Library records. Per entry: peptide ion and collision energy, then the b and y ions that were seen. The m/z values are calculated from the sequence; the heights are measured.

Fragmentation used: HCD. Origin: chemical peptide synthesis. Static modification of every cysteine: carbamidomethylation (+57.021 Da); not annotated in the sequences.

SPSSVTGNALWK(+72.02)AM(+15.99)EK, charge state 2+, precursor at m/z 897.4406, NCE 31
(147.113 32%) = y1+
(185.092 74%) = b2+
(272.124 34%) = b3+
(276.155 11%) = y2+
(359.156 39%) = b4+
(423.191 26%) = y3+
(458.225 34%) = b5+
(494.228 68%) = y4+
(616.294 6%) = b7+
(694.344 49%) = y5+
(718.366 15%) = y12++
(801.374 1%) = b9+
(853.925 11%) = y15++
(880.423 100%) = y6+
(993.507 44%) = y7+
(1064.544 25%) = y8+
(1178.587 9%) = y9+
(1235.609 58%) = y10+
(1336.657 63%) = y11+
(1435.725 9%) = y12+
(1522.757 12%) = y13+

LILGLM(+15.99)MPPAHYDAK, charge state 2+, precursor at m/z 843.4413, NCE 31
(147.113 26%) = y1+
(218.150 25%) = y2+
(227.175 45%) = b2+
(333.177 9%) = y3+
(397.281 20%) = b4+
(449.725 9%) = y8++
(496.240 12%) = y4+
(510.365 5%) = b5+
(588.762 1%) = y10++
(595.825 1%) = b11++
(633.299 14%) = y5+
(657.400 2%) = b6+
(673.815 1%) = y12++
(677.357 1%) = b12++
(704.336 6%) = y6+
(730.357 9%) = y13++
(734.870 2%) = b13++
(801.389 17%) = y7+
(898.442 100%) = y8+
(1029.482 1%) = y9+
(1176.518 5%) = y10+
(1289.602 5%) = y11+
(1346.623 4%) = y12+
(1459.707 7%) = y13+

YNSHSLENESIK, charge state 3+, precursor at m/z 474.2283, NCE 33
(147.113 100%) = y1+
(260.197 25%) = y2+
(278.114 8%) = b2+
(347.229 42%) = y3+
(473.207 6%) = b8++
(476.271 12%) = y4+
(528.770 34%) = y9++
(572.286 14%) = y10++
(589.237 10%) = b5+
(590.314 38%) = y5+
(629.307 20%) = y11++
(719.357 28%) = y6+
(831.363 9%) = b7+
(832.441 29%) = y7+
(919.473 59%) = y8+
(1056.532 8%) = y9+

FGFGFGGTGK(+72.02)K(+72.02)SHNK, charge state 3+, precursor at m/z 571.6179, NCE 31
(131.081 3%) = y2++
(147.113 54%) = y1+
(205.097 100%) = b2+
(261.156 36%) = y2+
(352.166 10%) = b3+
(398.215 26%) = y3+
(409.187 12%) = b4+
(443.243 9%) = y6++
(471.754 11%) = y7++
(485.247 45%) = y4+
(514.745 2%) = b10++
(522.278 29%) = y8++
(550.788 24%) = y9++
(556.255 2%) = b5+
(579.299 80%) = y10++
(652.833 46%) = y11++
(681.344 90%) = y12++
(685.363 42%) = y5+
(754.878 17%) = y13++
(783.389 28%) = y14++
(885.479 12%) = y6+
(942.500 36%) = y7+
(1043.548 11%) = y8+
(1100.569 11%) = y9+
(1157.591 33%) = y10+
(1304.659 1%) = y11+
(1361.681 5%) = y12+

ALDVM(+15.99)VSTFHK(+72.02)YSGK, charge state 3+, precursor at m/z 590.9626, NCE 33
(147.113 36%) = y1+
(185.128 63%) = b2+
(204.134 22%) = y2+
(291.166 34%) = y3+
(300.155 52%) = b3+
(396.206 8%) = y6++
(454.230 32%) = y4+
(469.740 5%) = y7++
(520.264 11%) = y8++
(563.780 34%) = y9++
(613.314 23%) = y10++
(654.346 39%) = y5+
(686.832 51%) = y11++
(736.366 12%) = y12++
(791.405 43%) = y6+
(793.880 44%) = y13++
(938.473 36%) = y7+
(1039.521 35%) = y8+
(1126.553 100%) = y9+
(1225.621 49%) = y10+
(1372.657 8%) = y11+

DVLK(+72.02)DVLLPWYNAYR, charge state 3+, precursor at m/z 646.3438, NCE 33
(175.119 15%) = y1+
(215.103 10%) = b2+
(328.187 8%) = b3+
(409.219 4%) = y3+
(485.233 33%) = y7++
(523.262 19%) = y4+
(528.303 17%) = b4+
(643.330 17%) = b5+
(686.326 55%) = y5+
(742.398 22%) = b6+
(855.482 8%) = b7+
(872.405 34%) = y6+
(969.458 100%) = y7+
(1082.542 7%) = y8+

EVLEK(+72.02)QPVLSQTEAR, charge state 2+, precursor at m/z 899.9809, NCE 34
(175.119 6%) = y1+
(229.118 11%) = b2+
(246.156 5%) = y2+
(342.202 4%) = b3+
(375.199 1%) = y3+
(471.245 4%) = b4+
(476.246 2%) = y4+
(500.775 1%) = y9++
(604.305 2%) = y5+
(671.361 2%) = b5+
(691.337 12%) = y6+
(799.420 1%) = b6+
(804.421 11%) = y7+
(903.489 3%) = y8+
(1000.542 100%) = y9+
(1128.601 25%) = y10+
(1328.717 13%) = y11+
(1457.759 7%) = y12+
(1570.844 2%) = y13+